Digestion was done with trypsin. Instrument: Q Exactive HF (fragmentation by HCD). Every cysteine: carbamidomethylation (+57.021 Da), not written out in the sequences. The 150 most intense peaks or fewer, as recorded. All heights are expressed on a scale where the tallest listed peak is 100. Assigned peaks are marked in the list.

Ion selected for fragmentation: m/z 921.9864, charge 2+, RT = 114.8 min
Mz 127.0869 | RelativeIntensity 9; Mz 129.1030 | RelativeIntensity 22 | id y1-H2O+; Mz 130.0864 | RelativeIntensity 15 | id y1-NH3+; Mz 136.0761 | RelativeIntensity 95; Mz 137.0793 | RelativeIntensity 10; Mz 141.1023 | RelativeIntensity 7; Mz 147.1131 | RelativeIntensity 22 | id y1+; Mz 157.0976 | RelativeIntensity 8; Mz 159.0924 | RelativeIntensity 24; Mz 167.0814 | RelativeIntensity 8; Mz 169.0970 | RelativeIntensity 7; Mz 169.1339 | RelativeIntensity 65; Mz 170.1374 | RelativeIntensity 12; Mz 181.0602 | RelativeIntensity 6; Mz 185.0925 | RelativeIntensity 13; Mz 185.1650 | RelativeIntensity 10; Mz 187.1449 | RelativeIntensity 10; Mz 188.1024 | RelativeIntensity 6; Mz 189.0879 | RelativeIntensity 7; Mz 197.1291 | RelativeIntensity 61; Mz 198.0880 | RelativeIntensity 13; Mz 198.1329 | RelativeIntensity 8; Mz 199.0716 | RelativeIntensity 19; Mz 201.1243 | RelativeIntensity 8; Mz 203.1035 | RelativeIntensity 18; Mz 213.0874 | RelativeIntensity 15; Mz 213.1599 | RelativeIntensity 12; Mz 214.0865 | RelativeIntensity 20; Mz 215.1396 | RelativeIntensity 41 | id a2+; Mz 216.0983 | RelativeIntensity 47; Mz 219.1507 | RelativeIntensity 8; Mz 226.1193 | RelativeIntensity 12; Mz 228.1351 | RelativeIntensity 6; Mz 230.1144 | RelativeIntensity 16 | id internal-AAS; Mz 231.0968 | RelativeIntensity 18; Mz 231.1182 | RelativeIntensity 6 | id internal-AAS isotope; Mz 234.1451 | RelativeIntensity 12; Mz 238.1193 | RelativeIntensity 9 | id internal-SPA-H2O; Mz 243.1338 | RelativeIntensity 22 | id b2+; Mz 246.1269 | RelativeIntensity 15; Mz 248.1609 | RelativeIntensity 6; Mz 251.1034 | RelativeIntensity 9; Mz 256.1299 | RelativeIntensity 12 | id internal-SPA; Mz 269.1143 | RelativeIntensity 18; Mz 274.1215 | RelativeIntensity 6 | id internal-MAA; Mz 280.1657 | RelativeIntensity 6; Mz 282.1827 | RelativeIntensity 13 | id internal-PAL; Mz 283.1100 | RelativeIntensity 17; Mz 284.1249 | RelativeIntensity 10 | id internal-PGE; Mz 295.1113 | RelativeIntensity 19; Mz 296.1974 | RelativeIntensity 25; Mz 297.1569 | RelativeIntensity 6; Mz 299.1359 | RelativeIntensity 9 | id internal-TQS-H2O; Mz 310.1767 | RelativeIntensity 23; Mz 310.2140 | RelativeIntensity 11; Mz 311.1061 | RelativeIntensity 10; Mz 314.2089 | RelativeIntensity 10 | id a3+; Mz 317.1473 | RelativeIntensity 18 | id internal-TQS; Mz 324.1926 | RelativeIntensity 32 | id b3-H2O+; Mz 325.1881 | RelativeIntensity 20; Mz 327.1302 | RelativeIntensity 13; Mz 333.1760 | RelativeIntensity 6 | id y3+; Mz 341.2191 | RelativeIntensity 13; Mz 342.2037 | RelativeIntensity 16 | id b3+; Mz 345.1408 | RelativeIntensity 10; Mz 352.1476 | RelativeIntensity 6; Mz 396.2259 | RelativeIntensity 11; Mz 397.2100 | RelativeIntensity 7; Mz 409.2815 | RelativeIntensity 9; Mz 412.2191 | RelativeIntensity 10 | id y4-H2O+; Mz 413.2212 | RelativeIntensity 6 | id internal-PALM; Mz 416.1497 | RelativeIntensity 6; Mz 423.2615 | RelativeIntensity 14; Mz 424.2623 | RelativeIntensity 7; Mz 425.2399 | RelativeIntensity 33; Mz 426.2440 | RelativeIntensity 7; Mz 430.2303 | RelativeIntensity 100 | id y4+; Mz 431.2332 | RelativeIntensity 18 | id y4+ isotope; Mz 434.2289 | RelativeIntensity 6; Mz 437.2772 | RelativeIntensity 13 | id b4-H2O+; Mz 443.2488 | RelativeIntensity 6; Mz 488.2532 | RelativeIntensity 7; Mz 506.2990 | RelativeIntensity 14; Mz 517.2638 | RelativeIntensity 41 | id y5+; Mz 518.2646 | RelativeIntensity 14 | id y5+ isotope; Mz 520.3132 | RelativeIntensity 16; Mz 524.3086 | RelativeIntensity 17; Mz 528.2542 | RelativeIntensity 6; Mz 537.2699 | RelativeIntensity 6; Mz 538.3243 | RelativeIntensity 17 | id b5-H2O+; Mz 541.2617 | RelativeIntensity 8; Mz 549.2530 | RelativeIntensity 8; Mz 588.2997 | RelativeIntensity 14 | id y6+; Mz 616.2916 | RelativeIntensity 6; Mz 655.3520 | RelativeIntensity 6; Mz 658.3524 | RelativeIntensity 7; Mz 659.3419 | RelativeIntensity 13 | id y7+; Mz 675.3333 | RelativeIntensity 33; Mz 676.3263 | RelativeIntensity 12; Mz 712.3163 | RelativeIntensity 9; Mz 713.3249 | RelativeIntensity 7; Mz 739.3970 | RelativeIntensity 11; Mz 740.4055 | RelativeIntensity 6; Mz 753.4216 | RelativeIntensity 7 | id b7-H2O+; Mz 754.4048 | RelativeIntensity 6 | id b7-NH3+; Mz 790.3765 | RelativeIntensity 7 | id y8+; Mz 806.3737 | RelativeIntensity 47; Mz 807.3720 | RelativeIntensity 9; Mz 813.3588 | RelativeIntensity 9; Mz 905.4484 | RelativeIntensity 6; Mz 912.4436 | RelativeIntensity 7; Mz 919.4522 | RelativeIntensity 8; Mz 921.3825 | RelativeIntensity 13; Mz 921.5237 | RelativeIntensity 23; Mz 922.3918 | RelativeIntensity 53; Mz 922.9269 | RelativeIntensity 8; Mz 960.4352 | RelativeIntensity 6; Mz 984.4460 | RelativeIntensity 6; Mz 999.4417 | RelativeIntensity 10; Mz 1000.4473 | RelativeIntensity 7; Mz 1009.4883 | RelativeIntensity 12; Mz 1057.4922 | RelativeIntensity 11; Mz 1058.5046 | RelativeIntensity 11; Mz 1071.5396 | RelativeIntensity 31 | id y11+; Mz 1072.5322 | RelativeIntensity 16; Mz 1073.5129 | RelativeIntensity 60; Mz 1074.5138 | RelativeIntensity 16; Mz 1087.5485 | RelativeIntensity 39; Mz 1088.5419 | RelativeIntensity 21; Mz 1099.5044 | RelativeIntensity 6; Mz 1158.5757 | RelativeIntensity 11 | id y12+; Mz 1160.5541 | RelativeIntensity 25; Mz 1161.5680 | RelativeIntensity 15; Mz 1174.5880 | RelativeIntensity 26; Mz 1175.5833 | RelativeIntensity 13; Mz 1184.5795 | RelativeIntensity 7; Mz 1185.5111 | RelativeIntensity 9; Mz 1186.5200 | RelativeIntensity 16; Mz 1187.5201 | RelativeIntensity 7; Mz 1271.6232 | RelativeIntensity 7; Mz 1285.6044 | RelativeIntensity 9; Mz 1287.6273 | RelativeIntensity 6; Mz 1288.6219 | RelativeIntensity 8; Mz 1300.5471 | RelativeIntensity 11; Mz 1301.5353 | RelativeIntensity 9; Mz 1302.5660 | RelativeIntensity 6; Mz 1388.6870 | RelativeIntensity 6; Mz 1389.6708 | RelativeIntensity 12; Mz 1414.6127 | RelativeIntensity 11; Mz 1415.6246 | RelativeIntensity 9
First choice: EIVLTQSPALMAASPGEK selected as M+1 [toss-up] / QIVLTQSPAVMSASPGEK [toss-up]
Measured neutral mass: 1841.958 Da (M+1 peak)